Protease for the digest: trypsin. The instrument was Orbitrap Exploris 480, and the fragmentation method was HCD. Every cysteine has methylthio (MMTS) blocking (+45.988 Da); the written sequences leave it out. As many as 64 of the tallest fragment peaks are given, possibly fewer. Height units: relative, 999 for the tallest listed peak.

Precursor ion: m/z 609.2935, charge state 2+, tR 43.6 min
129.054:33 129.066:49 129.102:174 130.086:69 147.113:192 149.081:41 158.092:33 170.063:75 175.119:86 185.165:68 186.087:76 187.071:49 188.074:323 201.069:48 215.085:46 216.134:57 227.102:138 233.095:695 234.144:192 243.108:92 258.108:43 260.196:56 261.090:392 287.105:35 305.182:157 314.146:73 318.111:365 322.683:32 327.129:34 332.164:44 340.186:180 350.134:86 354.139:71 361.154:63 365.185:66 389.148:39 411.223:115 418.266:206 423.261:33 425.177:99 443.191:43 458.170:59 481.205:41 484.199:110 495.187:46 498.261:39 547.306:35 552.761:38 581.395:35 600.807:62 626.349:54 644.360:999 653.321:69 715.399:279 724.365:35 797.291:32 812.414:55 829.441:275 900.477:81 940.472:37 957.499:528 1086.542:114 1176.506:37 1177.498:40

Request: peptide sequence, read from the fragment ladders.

Taking the precursor at m/z 609.2935 with its charge of 2+, we get a neutral mass of 1216.572 Da.

Take water plus a proton (19.018) as the start and read the y series from the C-terminus:
y1 147.113: +128.095 = K
y2 234.144: +87.031 = S
y3 305.182: +71.038 = A
y4 418.266: +113.084 = L/I
y5 547.306: +129.040 = E
y6 644.360: +97.054 = P
y7 715.399: +71.039 = A
y8 829.441: +114.042 = N
y9 900.477: +71.036 = A
y10 957.499: +57.022 = G
y11 1086.542: +129.043 = E
Step from the final y ion to the whole peptide (MH+): 131.04 = M

b ions: N-terminus first, starting mass one proton (1.007):
b2 261.090: +260.083 = tentatively E + M, order unknown
b3 318.111: +57.021 = G
b4 389.148: +71.037 = A

The sequence assigned to this spectrum is MEGANAPELASK, and its computed mass is 1216.576 Da. The ladders do not distinguish L from I.

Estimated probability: 99%
Peak identities: y6 = 644.36, a2 = 233.10, y10 = 957.50, b2 = 261.09, b3 = 318.11, y7 = 715.40, y8 = 829.44, y4 = 418.27, y1 = 147.11, y2 = 234.14, internal-PEL = 340.19, y1-H2O = 129.10, y3 = 305.18, internal-PE = 227.10, internal-APEL = 411.22, y11 = 1086.54, internal-GAN = 243.11, y9 = 900.48, internal-AN = 186.09, internal-GANA = 314.15, y1-NH3 = 130.09, a4 = 361.15, y2-H2O = 216.13, y8-NH3 = 812.41, y6-H2O = 626.35, internal-EG = 187.07, internal-GA = 129.07, internal-EGA = 258.11, b4 = 389.15, y10-NH3 = 940.47, y5 = 547.31, internal-AN-CO = 158.09, y6^2+ = 322.68